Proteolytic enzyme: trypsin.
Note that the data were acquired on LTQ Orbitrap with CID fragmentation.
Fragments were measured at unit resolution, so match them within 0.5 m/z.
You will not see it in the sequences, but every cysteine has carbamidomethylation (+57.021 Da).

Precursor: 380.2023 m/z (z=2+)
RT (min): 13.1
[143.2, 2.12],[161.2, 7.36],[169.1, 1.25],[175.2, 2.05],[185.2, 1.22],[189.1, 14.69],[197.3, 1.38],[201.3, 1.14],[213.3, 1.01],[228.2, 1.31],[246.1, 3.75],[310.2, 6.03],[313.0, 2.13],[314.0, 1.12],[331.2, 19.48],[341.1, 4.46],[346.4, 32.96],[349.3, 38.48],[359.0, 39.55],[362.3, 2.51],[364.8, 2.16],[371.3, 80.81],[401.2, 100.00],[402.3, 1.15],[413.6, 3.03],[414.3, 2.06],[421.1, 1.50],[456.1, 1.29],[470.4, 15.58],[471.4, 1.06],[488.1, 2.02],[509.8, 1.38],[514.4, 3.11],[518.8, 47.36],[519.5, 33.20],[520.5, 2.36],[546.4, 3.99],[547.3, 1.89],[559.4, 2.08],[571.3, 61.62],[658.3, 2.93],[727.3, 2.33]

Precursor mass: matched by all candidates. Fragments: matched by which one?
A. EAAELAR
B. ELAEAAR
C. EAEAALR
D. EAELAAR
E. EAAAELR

The answer is A.

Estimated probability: 0.85
Lower-ranked matches: EAEALAR | 0.05
Peak annotations (top candidate):
y(1) 175.2
y(2) 246.1
y(3) 359.0
prec-18(2+) 371.3
b(4) 401.2
b(4) iso1 402.3
y(4)-18 470.4
y(4)-18 iso1 471.4
y(4) 488.1
b(5) 514.4
y(5) 559.4